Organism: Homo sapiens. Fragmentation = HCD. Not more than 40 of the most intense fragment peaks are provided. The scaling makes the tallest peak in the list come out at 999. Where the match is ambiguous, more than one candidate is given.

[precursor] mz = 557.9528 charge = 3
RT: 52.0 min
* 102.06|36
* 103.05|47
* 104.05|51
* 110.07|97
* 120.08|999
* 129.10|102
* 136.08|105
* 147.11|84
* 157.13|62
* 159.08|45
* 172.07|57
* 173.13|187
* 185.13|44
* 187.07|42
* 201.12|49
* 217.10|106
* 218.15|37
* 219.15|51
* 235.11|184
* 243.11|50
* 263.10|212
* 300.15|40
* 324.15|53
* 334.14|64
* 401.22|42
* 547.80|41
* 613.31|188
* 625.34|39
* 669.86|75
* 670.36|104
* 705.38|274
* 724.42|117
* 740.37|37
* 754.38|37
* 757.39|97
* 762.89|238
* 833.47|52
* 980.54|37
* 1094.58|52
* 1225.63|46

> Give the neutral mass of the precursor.
Computed: 1670.837 Da. Method: (m/z − 1.00728) × 3.

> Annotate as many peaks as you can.
147.11 -> y1 +K, 218.15 -> y2 +A, 705.38 -> y6, 833.47 -> y7 +K, 980.54 -> y8 +F, 1094.58 -> y9 +N, 547.80 -> y9 2+, 1225.63 -> y10 +M, 613.31 -> y10 2+, 669.86 -> y11 2+ +I, 762.89 -> y13 2+ +DA, 263.10 -> b2 +FD, 334.14 -> b3 +A, 129.10 -> y1-H2O, 201.12 -> y2-NH3, 235.11 -> a2, 157.13 -> internal AI-CO, 159.08 -> internal DA-CO, 185.13 -> internal AI, 187.07 -> internal DA, 300.15 -> internal DAI, 102.06 -> imm E, 104.05 -> imm M, 120.08 -> imm F, 670.36 -> y11 2+ isotope

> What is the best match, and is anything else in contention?
FDAIMNFKKEETAK (0.99)

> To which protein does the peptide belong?
Elongation factor 2 (EEF2, P13639), residues 301 to 314.